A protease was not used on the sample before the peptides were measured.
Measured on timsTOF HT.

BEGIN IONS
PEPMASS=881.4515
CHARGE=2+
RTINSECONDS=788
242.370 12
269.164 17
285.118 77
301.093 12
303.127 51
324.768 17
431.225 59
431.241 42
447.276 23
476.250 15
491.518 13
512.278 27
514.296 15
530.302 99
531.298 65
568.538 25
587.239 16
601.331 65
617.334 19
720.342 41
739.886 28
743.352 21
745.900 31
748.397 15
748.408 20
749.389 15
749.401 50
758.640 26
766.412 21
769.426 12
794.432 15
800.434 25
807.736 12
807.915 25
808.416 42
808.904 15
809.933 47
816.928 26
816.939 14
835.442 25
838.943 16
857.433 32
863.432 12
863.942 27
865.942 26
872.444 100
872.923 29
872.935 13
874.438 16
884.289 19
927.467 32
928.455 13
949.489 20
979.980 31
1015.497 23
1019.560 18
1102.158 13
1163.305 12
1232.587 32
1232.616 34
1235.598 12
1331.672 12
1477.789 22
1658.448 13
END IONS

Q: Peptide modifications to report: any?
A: Modifications to report: none.

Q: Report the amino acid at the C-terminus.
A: The residue is glutamate (E).

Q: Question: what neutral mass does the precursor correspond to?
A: 1760.888 Da, calculated as (m/z − 1.00728) × 2.

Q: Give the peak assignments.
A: y2 (285.118), b4 (303.127), b5 (431.225), b6-18 (512.278), b6 (530.302), y5 (587.239), b7 (601.331), y6 (743.352), b8 (748.397), b16(2+) (807.915), b16(2+)+i (808.416), b9 (835.442), precursor-18(2+) (872.444), precursor-17(2+) (872.935), y8 (927.467), b11 (1019.560), y11 (1232.616), y12 (1331.672), b15 (1477.789)

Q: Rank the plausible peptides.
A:
- SGSAKVAFSAIRSTNHE (very high, 99%)